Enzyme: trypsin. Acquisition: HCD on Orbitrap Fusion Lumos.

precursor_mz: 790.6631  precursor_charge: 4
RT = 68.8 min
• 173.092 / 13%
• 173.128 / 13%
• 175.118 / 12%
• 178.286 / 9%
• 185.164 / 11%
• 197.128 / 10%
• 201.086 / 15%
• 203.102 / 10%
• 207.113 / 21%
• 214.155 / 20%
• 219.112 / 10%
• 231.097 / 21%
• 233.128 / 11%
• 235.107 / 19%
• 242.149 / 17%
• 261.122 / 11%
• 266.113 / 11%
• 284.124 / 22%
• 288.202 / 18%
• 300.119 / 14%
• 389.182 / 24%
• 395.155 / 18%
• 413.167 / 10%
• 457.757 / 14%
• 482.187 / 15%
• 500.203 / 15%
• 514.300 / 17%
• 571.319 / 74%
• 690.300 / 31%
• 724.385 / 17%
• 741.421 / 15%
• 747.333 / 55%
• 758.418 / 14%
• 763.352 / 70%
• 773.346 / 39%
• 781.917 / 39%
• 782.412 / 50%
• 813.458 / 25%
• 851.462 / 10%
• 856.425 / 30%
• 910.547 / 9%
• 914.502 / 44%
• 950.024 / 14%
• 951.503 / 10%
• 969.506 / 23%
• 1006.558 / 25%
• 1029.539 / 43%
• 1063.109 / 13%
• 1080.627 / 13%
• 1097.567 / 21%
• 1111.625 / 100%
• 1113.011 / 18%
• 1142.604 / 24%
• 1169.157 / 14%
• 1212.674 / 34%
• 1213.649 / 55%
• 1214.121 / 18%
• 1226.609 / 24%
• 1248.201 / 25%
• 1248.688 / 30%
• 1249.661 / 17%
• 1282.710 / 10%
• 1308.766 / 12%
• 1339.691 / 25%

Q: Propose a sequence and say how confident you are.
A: EATESFASDPILYRPVAVALDTK(gg)GPEIR
P(correct): 99%
Not ruled out: n/a

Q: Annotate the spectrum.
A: 173.092: a2 | 175.118: y1 | 197.128: internal PV | 201.086: b2 | 203.102: internal TE-28 | 207.113: internal SF-28 | 219.112: internal FA | 231.097: internal TE | 235.107: internal SF | 284.124: b3-18 | 288.202: y2 | 300.119: internal SDP | 413.167: b4-18 | 457.757: y7(2+) | 500.203: b5-18 | 514.300: y4 | 571.319: y5 | 741.421: y19(3+) | 781.917: y14-17(2+) | 782.412: y14-17(2+) isotope | 813.458: y6 | 914.502: y7 | 950.024: y16(2+) | 1006.558: y17(2+) | 1029.539: y8 | 1063.109: y18(2+) | 1111.625: y19(2+) | 1142.604: y9 | 1169.157: y20(2+) | 1212.674: y21(2+) | 1213.649: y10 | 1248.201: y22(2+)
Probable co-eluting peptide: QIIEQLSSGFFSPK, charge 2, m/z 790.92; its peaks: 242.149: b2 | 969.506: y9 | 1097.567: y10 | 1226.609: y11 | 1339.691: y12